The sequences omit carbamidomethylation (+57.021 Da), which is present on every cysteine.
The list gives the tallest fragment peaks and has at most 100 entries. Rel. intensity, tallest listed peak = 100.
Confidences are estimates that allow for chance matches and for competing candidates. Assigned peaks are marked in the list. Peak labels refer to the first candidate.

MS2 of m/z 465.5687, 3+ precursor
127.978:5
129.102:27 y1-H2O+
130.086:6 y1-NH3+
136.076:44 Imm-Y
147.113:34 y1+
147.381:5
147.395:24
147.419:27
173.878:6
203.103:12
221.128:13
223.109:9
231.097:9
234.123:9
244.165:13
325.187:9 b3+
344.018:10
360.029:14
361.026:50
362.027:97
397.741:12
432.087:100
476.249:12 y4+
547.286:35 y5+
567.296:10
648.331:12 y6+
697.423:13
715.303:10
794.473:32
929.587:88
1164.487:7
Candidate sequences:
- NPLASTYTASNQK (90%)
Molecular formula: C59H95N17O22; Precursor mass error: +0.4 ppm; Share of listed intensity explained: 24%; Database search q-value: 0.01; Protein match: CDGSH iron-sulfur domain-containing protein 3, mitochondrial (LOC113493704, A0A7E5VH16); Location: 33-45; Species: Trichoplusia ni; Observed mass: 1393.684 Da; Residues the ladder does not order: N1-L3, A4-Y7, S10-Q12

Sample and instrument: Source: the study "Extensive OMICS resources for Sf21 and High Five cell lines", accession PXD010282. The study's record names Spodoptera frugiperda and Trichoplusia ni. Experimental condition: strain: High Five; material: cells; extract: tryptic peptides, high pH reversed-phase prefractionated; method: MaxQuant Andromeda peak list, HCD FTMS. Peptides were produced with trypsin as the protease. Where isotope peaks gave a fragment's charge, it was converted to its singly charged m/z.